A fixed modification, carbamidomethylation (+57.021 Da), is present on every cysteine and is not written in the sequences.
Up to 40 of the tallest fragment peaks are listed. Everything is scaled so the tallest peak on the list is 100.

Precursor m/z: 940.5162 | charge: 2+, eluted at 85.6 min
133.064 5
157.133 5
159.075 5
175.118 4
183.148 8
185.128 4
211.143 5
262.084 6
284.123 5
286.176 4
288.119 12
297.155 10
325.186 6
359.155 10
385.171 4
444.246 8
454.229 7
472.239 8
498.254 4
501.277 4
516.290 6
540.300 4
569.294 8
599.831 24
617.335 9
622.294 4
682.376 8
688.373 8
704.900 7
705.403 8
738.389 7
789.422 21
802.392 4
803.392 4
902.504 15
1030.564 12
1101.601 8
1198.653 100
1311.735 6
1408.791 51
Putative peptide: ALTGEPLPAQLTATAAAQR
ID confidence: 0.99
Modified residues: none
Mass error: +0.8 ppm
Intensity explained: 88%
Bonds covered: 13 of 18
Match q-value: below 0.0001
Measured neutral mass: 1879.018 Da
Order not fixed by the main ion series: A1-L2, G4-E5, A15-Q18
Fragment matches: {"a_2": 157.133, "int. TG": 159.075, "y_1": 175.118, "int. PL-CO": 183.148, "b_2": 185.128, "int. PL": 211.143, "int. GEP": 284.123, "b_3": 286.176, "int. TGE": 288.119, "int. PAQ": 297.155, "b_4-H2O": 325.186, "int. TGEP": 385.171, "a_5": 444.246, "b_5-H2O": 454.229, "b_5": 472.239, "y_5": 516.290, "b_6": 569.294, "y_12^2+": 599.831, "y_6": 617.335, "b_7": 682.376, "y_7": 688.373, "y_14^2+": 704.900, "y_14^2+ iso1": 705.403, "y_8": 789.422, "y_9": 902.504, "y_10": 1030.564, "y_11": 1101.601, "y_12": 1198.653, "y_13": 1311.735, "y_14": 1408.791}

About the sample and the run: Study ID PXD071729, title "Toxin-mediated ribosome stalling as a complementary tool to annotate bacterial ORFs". Sample: Mycobacterium tuberculosis H37Rv. The peptides result from digestion with trypsin. Instrument = Orbitrap Eclipse.